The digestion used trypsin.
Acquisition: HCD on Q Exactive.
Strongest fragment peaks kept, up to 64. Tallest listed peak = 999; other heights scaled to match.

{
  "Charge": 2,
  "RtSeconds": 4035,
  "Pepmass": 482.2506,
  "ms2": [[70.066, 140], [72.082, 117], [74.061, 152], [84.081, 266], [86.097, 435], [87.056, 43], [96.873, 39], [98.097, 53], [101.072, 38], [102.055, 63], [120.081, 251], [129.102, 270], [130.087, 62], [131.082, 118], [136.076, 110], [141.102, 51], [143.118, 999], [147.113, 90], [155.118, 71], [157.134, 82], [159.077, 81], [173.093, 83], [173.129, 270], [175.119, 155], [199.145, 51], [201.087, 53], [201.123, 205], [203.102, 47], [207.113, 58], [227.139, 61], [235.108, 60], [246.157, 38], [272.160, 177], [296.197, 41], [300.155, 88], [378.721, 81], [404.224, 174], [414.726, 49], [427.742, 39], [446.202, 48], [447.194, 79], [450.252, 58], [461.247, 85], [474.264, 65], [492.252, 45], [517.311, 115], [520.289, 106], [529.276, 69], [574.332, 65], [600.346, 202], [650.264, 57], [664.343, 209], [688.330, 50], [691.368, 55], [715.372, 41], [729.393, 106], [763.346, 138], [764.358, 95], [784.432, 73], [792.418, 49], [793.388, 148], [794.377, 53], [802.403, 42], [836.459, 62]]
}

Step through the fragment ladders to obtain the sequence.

The precursor m/z of 482.2506 at charge 2+ translates to a neutral mass of 962.487 Da.

y series read C-terminus first; origin at water plus a proton (19.018):
y1 175.119: +156.101 = R
y2 246.157: +71.038 = A
y4 404.224: +158.067 = a mass that would fit A + S, or G + T
y5 517.311: +113.087 = L/I
y6 664.343: +147.032 = M(+15.99)
y7 793.388: +129.045 = E
End of the y ladder to MH+: 170.11 = L/I with the terminal +57.02

b series, read from the N-terminus, starting from a proton (1.007):
b2 300.155: +299.148 = a mass that would fit L/I + W
b3 447.194: +147.039 = M(+15.99)

Putting the steps together: (cam)-LEM(ox)L<158.067>AR. This is not a full sequence. L is written for L/I.

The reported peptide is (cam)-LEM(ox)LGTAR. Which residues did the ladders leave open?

158.067 = GT (calculated 158.069)
Peptide mass: 962.486 Da (calculated).

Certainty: 85%
Fragment matches:
74.061: immonium T
86.097: immonium L/I
102.055: immonium E
143.118: a1
175.119: y1
246.157: y2
272.160: a2
300.155: b2
404.224: y4
447.194: b3
450.252: precursor-CH4SO(2+)
517.311: y5
600.346: y6-CH4SO
664.343: y6
729.393: y7-CH4SO
793.388: y7